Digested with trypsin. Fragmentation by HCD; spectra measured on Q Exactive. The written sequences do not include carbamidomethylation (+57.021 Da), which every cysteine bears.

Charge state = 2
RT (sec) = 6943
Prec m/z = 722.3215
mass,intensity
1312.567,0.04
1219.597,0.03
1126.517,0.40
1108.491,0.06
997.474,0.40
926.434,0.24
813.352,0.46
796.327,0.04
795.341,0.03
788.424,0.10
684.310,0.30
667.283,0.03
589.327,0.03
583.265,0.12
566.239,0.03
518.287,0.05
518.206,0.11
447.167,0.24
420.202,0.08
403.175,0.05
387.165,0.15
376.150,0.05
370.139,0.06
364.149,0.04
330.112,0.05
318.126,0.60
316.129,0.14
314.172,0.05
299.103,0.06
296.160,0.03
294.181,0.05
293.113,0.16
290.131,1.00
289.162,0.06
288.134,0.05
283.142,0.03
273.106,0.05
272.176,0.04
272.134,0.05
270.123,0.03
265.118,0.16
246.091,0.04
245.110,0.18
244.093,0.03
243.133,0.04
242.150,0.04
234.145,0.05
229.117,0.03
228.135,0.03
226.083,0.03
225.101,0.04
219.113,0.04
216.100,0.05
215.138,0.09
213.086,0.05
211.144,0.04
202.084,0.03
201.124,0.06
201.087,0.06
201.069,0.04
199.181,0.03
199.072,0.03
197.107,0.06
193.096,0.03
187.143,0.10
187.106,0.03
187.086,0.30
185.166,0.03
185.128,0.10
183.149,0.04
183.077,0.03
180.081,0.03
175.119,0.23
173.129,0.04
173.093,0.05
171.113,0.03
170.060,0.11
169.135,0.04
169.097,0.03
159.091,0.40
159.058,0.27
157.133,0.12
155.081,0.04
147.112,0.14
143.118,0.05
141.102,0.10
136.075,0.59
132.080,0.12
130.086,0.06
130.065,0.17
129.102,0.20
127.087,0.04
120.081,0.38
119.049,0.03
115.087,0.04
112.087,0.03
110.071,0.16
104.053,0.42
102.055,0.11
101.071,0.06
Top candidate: MWEAIETYMNR (very strong)
Theoretical neutral mass: 1442.6323 Da | Precursor mass error: -2.6 ppm | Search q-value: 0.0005 | Neutral mass: 1442.628 Da | Order not shown by the fragments: M1-W2
Annotated peaks: imm E 102.055, imm M 104.053, imm R-17 112.087, imm Y 136.075, internal-AI-28 157.133, imm W 159.091, internal-EA-28 173.093, y1 175.119, internal-EA-18 183.077, internal-AI 185.128, internal-EA 201.087, internal-IE-28 215.138, internal-IE 243.133, internal-MN 246.091, internal-TY 265.118, y2-17 272.134, internal-WE-28 288.134, y2 289.162, a2 290.131, internal-EAI-18 296.160, internal-EAI 314.172, internal-WE 316.129, b2 318.126, internal-WEA 387.165, y3-17 403.175, y3 420.202, b3 447.167, b4 518.206, y4-17 566.239, y4 583.265, y5-17 667.283, y5 684.310, y6-18 795.341, y6-17 796.327, y6 813.352, y7 926.434, y8 997.474, y9 1126.517